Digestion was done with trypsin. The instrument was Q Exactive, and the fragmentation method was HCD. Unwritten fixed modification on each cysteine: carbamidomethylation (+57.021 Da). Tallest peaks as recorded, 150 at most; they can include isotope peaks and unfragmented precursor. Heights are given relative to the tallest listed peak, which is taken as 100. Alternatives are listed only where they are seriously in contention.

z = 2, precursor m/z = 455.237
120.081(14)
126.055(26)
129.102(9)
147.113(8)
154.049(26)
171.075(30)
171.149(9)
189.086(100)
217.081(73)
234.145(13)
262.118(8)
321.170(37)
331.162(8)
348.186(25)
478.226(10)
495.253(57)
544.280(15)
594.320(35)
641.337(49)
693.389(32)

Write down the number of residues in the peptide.
Length: 8 residues.

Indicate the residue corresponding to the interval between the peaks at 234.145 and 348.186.
Observed 114.041, residue mass 114.043, matched to asparagine (N).

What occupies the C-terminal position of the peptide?
K (lysine).

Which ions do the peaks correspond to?
147.113 [y1], 234.145 [y2], 348.186 [y3], 495.253 [y4], 594.320 [y5], 693.389 [y6], 217.081 [b2], 129.102 [y1-18], 331.162 [y3-17], 478.226 [y4-17], 189.086 [a2], 262.118 [internal-FN], 120.081 [F immonium]

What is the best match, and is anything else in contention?
SEVVFNSK (prob. 99%)

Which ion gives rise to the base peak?
Identity of m/z 189.086: a2 - the first 2 residues (SE), charge 1+, minus CO.